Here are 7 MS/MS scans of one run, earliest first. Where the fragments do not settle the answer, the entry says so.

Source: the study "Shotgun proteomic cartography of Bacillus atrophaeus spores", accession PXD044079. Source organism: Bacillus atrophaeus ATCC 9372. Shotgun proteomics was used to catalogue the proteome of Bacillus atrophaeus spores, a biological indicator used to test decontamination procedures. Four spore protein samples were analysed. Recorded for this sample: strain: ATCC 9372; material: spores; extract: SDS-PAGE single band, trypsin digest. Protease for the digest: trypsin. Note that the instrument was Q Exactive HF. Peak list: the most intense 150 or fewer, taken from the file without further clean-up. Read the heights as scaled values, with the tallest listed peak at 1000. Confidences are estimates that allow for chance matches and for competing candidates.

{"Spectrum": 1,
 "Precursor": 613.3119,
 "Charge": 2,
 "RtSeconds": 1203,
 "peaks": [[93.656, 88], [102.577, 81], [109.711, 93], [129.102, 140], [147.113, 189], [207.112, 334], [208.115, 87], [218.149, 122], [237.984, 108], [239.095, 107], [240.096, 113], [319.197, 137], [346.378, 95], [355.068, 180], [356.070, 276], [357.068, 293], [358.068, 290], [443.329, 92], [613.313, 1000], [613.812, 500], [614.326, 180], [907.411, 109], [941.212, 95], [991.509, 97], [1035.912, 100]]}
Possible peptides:
1. SFSSNREVTAK (confidence 0.85)
Bonds covered: 4 of 10 | Source protein: beta-N-acetylhexosaminidase (BATR1942_19470, A0ABM5M3L6)
Ions assigned:
precursor++: 613.313
precursor++ 13C: 613.812
a(2): 207.112
y(1): 147.113
y(1)-H2O: 129.102
y(3): 319.197
y(2): 218.149
b(8): 907.411
y(9): 991.509
a(2) 13C: 208.115

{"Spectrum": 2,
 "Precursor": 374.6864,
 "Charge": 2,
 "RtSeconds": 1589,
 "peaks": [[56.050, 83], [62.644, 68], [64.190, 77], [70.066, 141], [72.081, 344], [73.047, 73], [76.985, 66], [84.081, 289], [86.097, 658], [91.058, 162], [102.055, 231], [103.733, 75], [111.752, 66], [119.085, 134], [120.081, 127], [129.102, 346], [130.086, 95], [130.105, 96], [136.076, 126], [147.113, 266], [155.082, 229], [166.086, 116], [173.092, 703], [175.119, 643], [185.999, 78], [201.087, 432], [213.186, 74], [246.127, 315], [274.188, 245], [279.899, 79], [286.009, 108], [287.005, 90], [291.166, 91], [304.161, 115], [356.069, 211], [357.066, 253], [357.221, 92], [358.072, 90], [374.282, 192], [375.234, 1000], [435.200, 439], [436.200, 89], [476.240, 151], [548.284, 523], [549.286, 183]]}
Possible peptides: no confident match

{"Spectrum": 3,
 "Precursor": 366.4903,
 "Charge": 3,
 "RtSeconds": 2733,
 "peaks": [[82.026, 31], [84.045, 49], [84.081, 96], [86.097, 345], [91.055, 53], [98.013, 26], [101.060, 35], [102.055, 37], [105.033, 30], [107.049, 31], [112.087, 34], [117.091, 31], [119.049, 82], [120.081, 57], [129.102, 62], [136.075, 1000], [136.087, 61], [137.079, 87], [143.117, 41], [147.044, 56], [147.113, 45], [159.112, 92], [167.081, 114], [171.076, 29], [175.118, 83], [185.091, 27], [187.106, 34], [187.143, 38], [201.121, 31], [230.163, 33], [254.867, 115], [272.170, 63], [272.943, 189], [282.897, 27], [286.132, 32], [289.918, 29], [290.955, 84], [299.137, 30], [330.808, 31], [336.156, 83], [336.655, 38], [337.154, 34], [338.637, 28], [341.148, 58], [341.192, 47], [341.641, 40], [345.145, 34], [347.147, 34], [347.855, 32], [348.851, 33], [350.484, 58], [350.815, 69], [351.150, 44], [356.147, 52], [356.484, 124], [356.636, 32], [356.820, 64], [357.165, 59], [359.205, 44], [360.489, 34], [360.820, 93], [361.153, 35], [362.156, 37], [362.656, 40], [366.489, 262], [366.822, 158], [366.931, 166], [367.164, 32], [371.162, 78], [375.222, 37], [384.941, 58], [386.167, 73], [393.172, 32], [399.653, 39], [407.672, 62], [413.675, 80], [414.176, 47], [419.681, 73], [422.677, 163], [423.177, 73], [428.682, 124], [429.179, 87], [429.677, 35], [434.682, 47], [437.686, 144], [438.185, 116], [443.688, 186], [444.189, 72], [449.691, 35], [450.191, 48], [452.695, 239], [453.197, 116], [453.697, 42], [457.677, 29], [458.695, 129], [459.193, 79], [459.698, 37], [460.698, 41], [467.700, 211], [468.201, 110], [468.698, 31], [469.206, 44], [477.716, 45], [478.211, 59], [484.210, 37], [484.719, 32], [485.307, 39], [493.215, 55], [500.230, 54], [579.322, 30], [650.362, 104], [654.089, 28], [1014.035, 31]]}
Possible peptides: none found

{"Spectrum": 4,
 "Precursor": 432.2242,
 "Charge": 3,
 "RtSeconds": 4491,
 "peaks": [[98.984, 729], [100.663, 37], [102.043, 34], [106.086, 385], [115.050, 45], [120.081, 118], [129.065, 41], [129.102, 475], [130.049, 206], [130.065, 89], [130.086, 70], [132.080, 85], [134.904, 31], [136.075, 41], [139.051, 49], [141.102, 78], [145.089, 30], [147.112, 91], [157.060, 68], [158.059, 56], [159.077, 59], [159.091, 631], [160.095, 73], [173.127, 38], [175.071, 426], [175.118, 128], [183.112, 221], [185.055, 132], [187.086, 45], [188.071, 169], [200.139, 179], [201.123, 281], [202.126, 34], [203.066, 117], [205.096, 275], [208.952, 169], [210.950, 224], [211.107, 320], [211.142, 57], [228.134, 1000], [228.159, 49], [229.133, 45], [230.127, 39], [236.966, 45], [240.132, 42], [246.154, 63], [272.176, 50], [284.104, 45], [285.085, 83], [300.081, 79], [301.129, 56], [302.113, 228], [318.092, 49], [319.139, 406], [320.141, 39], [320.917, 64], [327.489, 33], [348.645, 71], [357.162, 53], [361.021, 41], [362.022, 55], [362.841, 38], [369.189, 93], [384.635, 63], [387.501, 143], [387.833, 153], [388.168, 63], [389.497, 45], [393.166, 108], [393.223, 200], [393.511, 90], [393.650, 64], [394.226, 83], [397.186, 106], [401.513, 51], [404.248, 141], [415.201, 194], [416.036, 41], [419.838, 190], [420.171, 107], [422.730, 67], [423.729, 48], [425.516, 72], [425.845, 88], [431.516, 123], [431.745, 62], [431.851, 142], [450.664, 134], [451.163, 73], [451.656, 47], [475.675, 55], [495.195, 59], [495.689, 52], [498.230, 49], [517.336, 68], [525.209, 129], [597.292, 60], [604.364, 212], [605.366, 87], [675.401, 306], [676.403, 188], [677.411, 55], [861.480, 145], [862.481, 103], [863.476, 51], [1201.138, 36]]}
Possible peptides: unassigned
Several fragments fit a peptide of similar m/z: DSDLWASIKEK, charge 3, m/z 431.22; its peaks: y(1) 147.112, b(2) 203.066, b(3) 318.092, y(3) 404.248, y(4) 517.336, y(5) 604.364, y(6) 675.401, y(7) 861.480

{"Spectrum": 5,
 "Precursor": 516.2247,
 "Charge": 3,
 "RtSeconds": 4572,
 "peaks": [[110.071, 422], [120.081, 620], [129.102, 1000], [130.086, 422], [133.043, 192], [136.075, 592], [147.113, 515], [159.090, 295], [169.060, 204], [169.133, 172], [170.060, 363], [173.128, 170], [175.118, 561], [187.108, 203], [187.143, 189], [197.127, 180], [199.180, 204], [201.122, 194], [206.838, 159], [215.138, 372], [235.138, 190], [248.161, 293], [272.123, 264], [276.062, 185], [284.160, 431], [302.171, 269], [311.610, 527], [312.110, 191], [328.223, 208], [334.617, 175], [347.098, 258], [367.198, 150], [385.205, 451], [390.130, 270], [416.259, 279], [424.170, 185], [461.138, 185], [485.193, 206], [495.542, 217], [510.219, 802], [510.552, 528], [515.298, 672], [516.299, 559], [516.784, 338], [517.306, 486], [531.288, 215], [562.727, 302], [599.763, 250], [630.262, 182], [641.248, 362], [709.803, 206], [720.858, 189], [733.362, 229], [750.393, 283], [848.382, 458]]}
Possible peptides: none found

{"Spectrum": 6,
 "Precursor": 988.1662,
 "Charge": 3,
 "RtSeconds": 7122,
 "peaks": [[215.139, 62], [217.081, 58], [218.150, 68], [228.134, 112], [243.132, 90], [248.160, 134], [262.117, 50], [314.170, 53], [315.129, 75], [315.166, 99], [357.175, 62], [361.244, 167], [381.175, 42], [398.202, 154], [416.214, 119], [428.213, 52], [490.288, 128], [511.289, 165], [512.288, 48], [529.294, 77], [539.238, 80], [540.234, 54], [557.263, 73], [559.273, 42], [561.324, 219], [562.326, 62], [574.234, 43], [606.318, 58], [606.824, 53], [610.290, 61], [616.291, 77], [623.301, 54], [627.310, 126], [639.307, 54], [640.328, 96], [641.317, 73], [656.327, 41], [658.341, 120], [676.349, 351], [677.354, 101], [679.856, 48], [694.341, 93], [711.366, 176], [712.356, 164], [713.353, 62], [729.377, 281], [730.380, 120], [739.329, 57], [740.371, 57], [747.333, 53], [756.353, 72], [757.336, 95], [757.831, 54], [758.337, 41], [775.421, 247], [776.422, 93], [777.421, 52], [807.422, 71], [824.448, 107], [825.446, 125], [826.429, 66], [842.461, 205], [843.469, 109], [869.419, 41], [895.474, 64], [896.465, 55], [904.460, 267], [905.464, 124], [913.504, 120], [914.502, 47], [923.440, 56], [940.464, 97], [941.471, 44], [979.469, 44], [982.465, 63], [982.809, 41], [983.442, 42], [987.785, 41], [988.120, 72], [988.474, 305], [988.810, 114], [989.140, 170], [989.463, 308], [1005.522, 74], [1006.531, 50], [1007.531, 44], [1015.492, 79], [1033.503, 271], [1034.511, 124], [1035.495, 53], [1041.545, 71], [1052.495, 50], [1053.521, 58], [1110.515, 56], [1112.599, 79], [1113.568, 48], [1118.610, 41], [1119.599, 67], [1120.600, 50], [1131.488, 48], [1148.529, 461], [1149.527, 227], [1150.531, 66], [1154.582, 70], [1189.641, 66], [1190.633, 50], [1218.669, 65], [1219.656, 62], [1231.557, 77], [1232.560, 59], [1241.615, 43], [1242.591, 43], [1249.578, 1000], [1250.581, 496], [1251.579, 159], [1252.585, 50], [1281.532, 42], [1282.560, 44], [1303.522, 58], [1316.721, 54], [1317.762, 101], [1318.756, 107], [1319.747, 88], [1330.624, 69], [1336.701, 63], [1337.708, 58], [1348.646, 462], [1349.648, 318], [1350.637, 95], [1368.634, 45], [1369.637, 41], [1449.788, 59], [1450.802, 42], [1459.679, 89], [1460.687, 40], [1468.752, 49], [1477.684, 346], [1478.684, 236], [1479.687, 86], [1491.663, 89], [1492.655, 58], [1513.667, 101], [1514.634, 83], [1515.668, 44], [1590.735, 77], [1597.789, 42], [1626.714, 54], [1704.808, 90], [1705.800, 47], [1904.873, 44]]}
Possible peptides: no peptide assigned

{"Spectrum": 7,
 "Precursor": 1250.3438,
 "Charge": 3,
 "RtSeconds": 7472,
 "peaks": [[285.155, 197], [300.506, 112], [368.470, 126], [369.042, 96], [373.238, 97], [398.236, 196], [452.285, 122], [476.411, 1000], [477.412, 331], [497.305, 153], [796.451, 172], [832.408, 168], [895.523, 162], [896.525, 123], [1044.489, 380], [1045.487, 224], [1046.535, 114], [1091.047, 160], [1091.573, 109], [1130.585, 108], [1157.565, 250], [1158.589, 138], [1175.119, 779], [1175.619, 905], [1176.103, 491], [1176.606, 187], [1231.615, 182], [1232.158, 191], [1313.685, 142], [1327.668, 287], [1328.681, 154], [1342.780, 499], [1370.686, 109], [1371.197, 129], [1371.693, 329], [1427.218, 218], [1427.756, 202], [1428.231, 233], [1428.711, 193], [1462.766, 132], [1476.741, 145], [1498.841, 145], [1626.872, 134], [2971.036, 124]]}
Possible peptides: unidentified